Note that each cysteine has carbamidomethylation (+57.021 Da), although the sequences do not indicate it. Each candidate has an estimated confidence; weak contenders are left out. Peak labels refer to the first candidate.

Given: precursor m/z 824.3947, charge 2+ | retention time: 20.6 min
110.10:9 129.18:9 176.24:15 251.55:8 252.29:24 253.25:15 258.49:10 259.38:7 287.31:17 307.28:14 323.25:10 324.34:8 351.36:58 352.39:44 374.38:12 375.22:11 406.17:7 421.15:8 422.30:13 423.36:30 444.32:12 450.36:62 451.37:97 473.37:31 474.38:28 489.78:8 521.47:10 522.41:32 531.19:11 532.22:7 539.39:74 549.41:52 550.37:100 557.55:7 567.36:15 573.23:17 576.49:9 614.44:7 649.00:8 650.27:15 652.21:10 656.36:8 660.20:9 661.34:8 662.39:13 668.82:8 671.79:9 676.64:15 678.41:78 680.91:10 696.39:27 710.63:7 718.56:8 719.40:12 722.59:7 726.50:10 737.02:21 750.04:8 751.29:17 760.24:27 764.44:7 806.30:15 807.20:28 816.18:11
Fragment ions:
y2: 307.28
y3: 444.32
y4: 531.19
y6: 719.40
y7: 806.30
b3: 287.31
y1-H2O: 129.18
b8-H2O: 696.39
H immonium: 110.10
Proposed peptides:
- KGTPASATGASTSSHCK (99%)
Modifications: only the fixed ones | Calculated mass: 1646.7682 Da | Error: +4.0 ppm | Cleavages seen: 6 of 16 | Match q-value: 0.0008 | Protein: Treacle protein (Tcof1, O08784) | Protein positions: 565-581 | Order not fixed by the main ion series: K1-T3, P4-A10, T12-S13, C16-K17

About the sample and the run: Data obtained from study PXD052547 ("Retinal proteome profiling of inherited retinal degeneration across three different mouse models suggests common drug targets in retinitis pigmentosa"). The sample was sourced from Mus musculus. Sample details: material: retina; genotype: RhoP23H/WT heterozygous; health: retinitis pigmentosa model (autosomal dominant). Digestion of the proteins employed trypsin. Measured on Orbitrap Fusion Lumos (HCD). Fragment masses are of low resolution, good to about 0.5 m/z.